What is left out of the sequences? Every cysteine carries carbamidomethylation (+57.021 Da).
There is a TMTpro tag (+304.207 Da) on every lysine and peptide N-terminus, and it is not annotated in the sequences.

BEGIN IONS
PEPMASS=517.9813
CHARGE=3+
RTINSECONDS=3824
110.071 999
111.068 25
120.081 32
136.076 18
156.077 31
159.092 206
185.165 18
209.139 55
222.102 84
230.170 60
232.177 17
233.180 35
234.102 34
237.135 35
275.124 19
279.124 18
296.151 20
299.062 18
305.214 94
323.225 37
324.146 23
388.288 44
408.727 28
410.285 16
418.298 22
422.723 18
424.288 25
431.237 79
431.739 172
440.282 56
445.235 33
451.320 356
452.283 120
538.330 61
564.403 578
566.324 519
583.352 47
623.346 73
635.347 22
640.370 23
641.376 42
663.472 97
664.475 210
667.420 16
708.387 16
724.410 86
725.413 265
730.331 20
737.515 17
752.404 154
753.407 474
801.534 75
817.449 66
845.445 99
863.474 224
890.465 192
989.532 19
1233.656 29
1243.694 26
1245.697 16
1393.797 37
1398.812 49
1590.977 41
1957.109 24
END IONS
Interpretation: FNWHVIK [firm]
Modifications: only the fixed ones
Formula: C63[13C]14H116N14[15N]4O15
Calculated mass: 1550.9219 Da
Precursor error: +0.1 ppm
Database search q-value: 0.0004
Measured neutral mass: 1550.922 Da
Residues the ladder does not order: none
Peak identities: 110.071 [H immonium] | 120.081 [F immonium] | 159.092 [W immonium] | 209.139 [int(HV-CO)] | 237.135 [int(HV)] | 296.151 [int(WH-CO)] | 305.214 [intact tag] | 324.146 [int(WH)] | 424.288 [a1] | 445.235 [b4^2] | 451.320 [y1] | 452.283 [b1] | 538.330 [a2] | 564.403 [y2] | 566.324 [b2] | 663.472 [y3] | 724.410 [a3] | 752.404 [b3]

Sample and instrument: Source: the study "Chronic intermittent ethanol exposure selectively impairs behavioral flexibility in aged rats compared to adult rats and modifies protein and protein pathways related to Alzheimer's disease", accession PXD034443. The sample is from Rattus norvegicus. Experimental condition: material: hippocampus; time: young adult (8 weeks old at start); tmt mix: ethanol gavage and water gavage rats; fraction: 23. Proteins were cut into peptides with trypsin. The instrument used was Q Exactive HF.